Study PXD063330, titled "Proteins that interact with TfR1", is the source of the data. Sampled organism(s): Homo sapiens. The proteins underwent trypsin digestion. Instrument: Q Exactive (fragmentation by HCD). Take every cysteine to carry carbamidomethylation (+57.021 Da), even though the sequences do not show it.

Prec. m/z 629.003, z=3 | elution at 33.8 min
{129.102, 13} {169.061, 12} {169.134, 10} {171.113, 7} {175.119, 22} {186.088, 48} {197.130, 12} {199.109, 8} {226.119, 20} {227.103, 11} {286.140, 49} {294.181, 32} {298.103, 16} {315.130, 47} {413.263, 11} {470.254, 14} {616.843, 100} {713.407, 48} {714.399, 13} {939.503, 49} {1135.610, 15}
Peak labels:
169.061 → b2-17
169.134 → int PV-28
175.119 → y1
186.088 → b2
197.130 → int PV
199.109 → int PE-28
226.119 → int PQ
227.103 → int PE
294.181 → int PPV
298.103 → b3-17
315.130 → b3
413.263 → y4-18
470.254 → y9^2
616.843 → y12^2
713.407 → y7
939.503 → y9
1135.610 → y11
Ranked matches:
1) ANELPQPPVPEPANAGKR (prob. 90%)
Modifications: none
Matched intensity: 85%
Backbone bonds with an ion: 7 of 17
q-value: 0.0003
Source protein: General transcription factor II-I (GTF2I, P78347)
Position in protein: 327-344
Measured neutral mass: 1883.987 Da
Stretches of unproven order: A1-N2, L4-Q6, P8-V9, P10-E11, P12-K17